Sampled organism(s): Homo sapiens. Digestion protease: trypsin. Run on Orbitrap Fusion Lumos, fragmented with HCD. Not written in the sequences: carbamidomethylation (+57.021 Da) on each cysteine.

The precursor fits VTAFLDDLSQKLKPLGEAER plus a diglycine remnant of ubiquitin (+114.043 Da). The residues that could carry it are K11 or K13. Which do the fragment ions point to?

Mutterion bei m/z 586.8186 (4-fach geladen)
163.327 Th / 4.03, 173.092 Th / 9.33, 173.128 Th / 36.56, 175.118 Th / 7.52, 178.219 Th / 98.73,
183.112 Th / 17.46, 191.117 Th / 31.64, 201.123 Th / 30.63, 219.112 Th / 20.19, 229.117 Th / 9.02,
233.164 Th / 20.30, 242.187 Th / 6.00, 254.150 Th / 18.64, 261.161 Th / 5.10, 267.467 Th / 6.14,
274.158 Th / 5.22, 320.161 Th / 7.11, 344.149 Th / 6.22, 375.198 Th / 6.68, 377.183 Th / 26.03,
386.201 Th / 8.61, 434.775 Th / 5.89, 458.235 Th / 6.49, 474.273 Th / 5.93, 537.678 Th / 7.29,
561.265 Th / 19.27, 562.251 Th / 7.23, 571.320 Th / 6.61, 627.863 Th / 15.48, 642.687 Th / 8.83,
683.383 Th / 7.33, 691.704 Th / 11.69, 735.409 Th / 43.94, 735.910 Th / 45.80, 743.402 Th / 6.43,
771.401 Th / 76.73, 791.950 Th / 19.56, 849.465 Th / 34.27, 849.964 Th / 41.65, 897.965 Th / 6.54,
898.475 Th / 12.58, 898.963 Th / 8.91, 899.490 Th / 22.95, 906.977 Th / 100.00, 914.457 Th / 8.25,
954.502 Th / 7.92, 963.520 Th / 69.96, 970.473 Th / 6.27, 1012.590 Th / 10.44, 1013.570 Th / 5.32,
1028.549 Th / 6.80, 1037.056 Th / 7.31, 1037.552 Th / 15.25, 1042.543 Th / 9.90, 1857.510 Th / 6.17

The modification is located at K11, i.e. VTAFLDDLSQK[GG]LKPLGEAER. The signal assigned to y8 at 899.490 and y9 at 1012.590 is compatible with K11 and not with K13.

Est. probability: 98%
Annotation: 906.977: y15 2+; 771.401: y7; 963.520: y16 2+; 735.910: y12 2+ iso1; 735.409: y12 2+; 849.964: y14 2+ iso1; 173.128: a2; 849.465: y14 2+; 191.117: internal AF-CO; 201.123: b2; 899.490: y8; 233.164: internal FL-CO; 219.112: internal AF; 791.950: y13 2+; 561.265: y5; 254.150: b3-H2O; 183.112: b2-H2O; 627.863: y10 2+; 1037.552: y17 2+ iso1; 898.475: y15-NH3 2+; 691.704: y17 3+; 1012.590: y9; 173.092: internal TA; 229.117: internal LD; 642.687: y16 3+; 386.201: y7 2+; 954.502: y16-H2O 2+; 175.118: y1; 683.383: y11-NH3 2+; 1037.056: y17 2+; 320.161: internal TAF; 1028.549: y17-NH3 2+; 375.198: y3; 571.320: internal LSQK[GG]; 897.965: y15-H2O 2+; 458.235: internal SQK[GG]; 242.187: internal LK; 261.161: internal FL